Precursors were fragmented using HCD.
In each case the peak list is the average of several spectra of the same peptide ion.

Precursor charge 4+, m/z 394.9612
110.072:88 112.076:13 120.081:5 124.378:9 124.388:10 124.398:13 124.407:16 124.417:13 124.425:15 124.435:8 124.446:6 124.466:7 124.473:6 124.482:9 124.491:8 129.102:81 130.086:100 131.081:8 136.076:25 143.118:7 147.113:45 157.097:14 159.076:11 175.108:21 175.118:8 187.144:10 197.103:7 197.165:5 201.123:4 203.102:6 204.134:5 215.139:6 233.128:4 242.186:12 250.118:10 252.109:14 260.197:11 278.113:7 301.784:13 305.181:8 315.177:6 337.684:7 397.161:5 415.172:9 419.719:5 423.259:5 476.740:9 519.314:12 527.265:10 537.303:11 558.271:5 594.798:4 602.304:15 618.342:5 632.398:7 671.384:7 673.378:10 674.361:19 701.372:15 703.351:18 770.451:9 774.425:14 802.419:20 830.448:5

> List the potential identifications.
TTGRPYAGVHNYLK
Confidence: 99%

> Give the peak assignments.
y1	147.113
y2	260.197
y3	423.259
y4	537.303
y5	674.361
y5++	337.684
y7	830.448
b2	203.102
y1-H2O	129.102
y1-NH3	130.086
y2-H2O	242.186
a2	175.108
TGR internal	315.177
HNY internal	415.172
imm(H)	110.072
imm(Y)	136.076

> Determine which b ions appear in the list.
b2.

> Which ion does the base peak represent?
The peak at m/z 130.086 belongs to y1-NH3, i.e. the last residue (K), charge 1+ after loss of ammonia.

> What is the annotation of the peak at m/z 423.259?
m/z 423.259: y3, the last 3 residues (YLK), charge 1+.

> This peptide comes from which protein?
Sugar phosphatase YidA (yidA, P0A8Y5), residues 42 to 55.